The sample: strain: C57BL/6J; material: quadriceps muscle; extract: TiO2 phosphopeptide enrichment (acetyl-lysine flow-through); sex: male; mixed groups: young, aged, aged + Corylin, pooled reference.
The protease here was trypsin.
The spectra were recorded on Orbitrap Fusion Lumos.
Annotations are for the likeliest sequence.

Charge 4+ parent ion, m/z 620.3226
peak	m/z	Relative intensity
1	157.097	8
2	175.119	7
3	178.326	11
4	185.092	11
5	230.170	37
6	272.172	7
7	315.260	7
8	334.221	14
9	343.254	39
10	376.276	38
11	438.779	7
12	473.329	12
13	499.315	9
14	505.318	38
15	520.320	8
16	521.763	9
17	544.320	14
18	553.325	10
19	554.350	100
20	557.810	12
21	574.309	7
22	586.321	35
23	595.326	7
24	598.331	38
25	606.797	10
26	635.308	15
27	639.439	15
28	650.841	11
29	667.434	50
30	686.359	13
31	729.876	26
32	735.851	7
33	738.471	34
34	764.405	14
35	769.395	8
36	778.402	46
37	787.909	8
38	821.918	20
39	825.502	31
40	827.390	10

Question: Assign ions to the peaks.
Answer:
  554.35 b(3)
  667.43 b(4)
  778.40 y(16)-98^2
  343.25 b(1)
  598.33 y(6)
  230.17 whole tag
  586.32 y(12)-98^2
  738.47 b(5)
  825.50 b(6)
  729.88 y(15)-98^2
  821.92 y(17)-98^2
  635.31 y(12)^2
  639.44 a(4)
  764.41 y(8)-98
  686.36 y(14)-98^2
  557.81 y(11)-98^2
  650.84 y(13)-98^2
  185.09 int SP
  606.80 y(11)^2
  827.39 y(16)^2
  157.10 int SP-28
  272.17 y(2)
  175.12 y(1)
  315.26 a(1)

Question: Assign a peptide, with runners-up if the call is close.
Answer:
* (+229.16)-LPNLASPSAEGPPRPS(+79.97)PGTAPR: 0.99

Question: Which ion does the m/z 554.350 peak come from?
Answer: The peak at m/z 554.350 belongs to b(3), i.e. the first 3 residues (LPN), charge 1+.

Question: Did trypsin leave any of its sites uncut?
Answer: The peptide contains none.